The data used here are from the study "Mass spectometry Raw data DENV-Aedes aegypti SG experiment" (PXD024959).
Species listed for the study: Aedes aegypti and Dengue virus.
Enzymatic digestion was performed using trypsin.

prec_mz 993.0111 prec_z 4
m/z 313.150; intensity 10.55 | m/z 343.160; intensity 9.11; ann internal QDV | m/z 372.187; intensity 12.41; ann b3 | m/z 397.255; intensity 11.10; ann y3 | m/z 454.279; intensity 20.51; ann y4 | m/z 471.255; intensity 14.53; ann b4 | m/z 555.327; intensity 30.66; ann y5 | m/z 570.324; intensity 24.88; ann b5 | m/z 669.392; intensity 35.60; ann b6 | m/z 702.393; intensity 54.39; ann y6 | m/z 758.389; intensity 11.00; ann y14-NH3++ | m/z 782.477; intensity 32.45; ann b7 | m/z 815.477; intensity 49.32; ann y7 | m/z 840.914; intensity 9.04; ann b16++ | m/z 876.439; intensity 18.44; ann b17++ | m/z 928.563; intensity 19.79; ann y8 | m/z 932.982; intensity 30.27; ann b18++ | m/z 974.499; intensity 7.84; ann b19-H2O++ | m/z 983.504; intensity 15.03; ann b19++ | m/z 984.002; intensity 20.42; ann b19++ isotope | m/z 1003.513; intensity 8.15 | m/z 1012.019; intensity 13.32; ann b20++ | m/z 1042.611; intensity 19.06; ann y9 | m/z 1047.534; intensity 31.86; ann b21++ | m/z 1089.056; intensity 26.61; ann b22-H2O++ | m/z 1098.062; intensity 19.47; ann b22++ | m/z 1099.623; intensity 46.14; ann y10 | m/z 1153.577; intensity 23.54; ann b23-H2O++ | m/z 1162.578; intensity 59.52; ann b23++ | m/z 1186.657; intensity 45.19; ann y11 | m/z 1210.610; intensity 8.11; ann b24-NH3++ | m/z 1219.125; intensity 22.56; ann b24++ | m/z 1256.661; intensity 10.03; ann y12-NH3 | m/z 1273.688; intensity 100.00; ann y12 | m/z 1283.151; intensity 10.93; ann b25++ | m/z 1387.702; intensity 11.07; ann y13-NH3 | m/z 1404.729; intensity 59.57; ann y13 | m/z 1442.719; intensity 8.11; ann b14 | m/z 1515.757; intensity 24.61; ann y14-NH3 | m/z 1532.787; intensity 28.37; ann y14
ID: KQDVVVLGSQEGAMHTALTGATEIQMSSGNLLFTGHLK
Probability correct: 0.35
Lower-ranked matches: KQDVVVLGSQEGAMHTALTGATEIQMSSGNILFTGHLK, 0.30; KQDVVVIGSQEGAMHTALTGATEIQMSSGNLLFTGHLK, 0.30
Precursor neutral mass: 3968.015 Da